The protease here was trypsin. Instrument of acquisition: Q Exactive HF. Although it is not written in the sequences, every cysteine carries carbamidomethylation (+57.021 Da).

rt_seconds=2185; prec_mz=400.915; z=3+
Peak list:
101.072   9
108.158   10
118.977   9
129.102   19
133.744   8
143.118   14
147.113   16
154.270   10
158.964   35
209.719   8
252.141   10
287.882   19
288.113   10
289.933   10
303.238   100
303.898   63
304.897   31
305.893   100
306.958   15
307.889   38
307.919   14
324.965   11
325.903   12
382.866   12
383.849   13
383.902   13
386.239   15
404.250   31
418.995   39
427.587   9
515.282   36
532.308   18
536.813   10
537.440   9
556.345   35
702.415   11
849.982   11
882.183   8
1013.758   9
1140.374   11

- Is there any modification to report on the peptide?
  Negative.

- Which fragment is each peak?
  147.113 → y1
404.250 → y4
532.308 → y5
702.415 → y7
386.239 → b4
556.345 → b6
129.102 → y1-H2O
515.282 → y5-NH3
101.072 → imm(Q)

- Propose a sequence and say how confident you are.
  KGSLIGIQGSLK
Assignment confidence: 99%

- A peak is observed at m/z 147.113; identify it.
  m/z 147.113 is assigned as y1, that is, the last residue (K), charge 1+.

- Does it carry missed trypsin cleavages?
  Cleavage was missed after K1, for a total of 1.

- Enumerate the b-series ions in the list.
  b4 and b6.

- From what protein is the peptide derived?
  Single-stranded DNA-binding protein 1 (ssb, Q55499), residues 66 to 77.